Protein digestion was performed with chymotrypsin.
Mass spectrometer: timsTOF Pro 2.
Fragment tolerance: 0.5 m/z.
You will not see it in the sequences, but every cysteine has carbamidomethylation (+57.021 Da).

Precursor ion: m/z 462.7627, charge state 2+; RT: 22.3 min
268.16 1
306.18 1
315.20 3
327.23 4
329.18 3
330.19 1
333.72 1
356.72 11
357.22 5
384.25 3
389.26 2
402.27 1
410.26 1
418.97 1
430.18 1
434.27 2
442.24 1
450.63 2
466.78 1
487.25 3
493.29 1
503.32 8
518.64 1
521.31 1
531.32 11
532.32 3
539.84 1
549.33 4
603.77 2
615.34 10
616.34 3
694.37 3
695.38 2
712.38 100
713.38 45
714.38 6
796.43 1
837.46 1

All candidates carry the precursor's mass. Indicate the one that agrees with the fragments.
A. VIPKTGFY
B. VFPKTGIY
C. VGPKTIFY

A
Match counts for b and y ions: 6 for A, 1 for B and 3 for C.

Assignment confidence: 99%
Peak assignments: 329.18 is y2 +FY, 487.25 is y4 +TG, 615.34 is y5 +K, 712.38 is y6 +P, 356.72 is y6++, 694.37 is y6-H2O, 616.34 is y5 M+1, 713.38 is y6 M+1